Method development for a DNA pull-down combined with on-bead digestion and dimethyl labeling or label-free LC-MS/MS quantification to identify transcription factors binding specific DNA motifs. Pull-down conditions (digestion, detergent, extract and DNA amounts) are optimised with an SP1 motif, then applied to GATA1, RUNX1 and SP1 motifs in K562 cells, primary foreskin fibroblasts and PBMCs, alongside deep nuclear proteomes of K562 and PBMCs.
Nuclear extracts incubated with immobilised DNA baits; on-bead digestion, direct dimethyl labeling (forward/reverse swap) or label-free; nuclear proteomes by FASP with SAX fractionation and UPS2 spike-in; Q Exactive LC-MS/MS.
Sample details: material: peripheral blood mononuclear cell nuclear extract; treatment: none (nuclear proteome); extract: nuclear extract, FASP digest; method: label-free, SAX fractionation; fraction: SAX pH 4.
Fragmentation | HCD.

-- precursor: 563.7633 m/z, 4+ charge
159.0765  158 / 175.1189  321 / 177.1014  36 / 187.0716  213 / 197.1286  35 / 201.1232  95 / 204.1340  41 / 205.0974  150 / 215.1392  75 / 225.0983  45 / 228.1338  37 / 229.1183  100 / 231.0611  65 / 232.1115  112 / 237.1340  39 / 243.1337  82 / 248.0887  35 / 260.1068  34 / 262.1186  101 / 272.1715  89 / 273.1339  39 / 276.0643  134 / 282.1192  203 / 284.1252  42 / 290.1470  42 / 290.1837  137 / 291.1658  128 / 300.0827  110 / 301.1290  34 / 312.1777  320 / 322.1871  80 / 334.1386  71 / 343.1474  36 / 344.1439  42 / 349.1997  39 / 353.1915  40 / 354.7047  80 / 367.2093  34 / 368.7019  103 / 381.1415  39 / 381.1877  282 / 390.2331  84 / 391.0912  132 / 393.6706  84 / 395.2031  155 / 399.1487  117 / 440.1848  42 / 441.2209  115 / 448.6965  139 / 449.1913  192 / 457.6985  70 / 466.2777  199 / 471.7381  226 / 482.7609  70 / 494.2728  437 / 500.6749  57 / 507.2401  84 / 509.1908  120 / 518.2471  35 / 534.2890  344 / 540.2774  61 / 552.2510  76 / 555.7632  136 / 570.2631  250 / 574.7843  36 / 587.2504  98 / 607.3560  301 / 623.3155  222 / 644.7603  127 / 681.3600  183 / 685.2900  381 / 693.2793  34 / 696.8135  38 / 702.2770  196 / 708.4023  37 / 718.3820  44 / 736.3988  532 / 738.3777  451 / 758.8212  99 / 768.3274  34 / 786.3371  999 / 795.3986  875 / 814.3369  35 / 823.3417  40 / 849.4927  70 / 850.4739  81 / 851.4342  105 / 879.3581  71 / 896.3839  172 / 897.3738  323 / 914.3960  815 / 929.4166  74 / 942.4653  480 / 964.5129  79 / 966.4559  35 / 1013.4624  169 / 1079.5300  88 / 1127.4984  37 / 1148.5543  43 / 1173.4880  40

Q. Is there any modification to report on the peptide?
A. Yes, list carbamidomethylation on C11.

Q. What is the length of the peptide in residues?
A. The peptide is 19 residues long.

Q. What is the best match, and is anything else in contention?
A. IGSHVIELDDC[+57.0215]VQTDEEHR - very high

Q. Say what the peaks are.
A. 786.3371: y6, 914.3960: y7, 736.3988: b7, 494.2728: b5, 685.2900: y5, 897.3738: y7-NH3, 175.1189: y1, 312.1777: y2, 607.3560: b6, 381.1877: int GSHV, 570.2631: y4, 282.1192: int GSH, 466.2777: a5, 702.2770: y11^2+, 449.1913: y7-NH3^2+, 896.3839: y7-H2O, 1013.4624: y8, 395.2031: b4, 448.6965: y7-H2O^2+, 276.0643: int DC[+57.0215], 391.0912: int DDC[+57.0215], 644.7603: y10^2+, 441.2209: y3, 232.1115: int C[+57.0215]V-CO, 368.7019: b7^2+, 229.1183: int LD, 758.8212: y12^2+, 587.2504: y9^2+, 201.1232: int LD-CO, 1079.5300: b10, 507.2401: y8^2+, 393.6706: y6^2+, 243.1337: int IE, 964.5129: b9, 552.2510: y4-H2O, 215.1392: int IE-CO, 929.4166: y15^2+, 334.1386: y5-H2O^2+, 457.6985: y7^2+, 482.7609: b9^2+, 231.0611: int DD, 540.2774: b10^2+, 225.0983: int SH, 718.3820: b7-H2O, 344.1439: int LDD, 1173.4880: y9, 823.3417: y13^2+, 237.1340: int HV, 708.4023: a7, 228.1338: int VQ, 343.1474: y5^2+, 814.3369: y13-H2O^2+, 260.1068: int C[+57.0215]V, 693.2793: y11-H2O^2+, 367.2093: a4, 768.3274: y6-H2O

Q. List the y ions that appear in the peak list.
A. y1, y2, y3, y4, y5, y6, y7, y8, y9, y10, y11, y12, y13 and y15.

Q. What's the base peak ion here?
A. The ion at m/z 786.3371 is y6, corresponding to the last 6 residues (TDEEHR), charge 1+.

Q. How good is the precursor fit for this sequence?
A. m/z (calc) = 563.7617; error = +2.9 ppm.

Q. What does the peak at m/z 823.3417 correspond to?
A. The peak at m/z 823.3417 is the ion y13^2+, which here means the last 13 residues (ELDDCVQTDEEHR), charge 2+.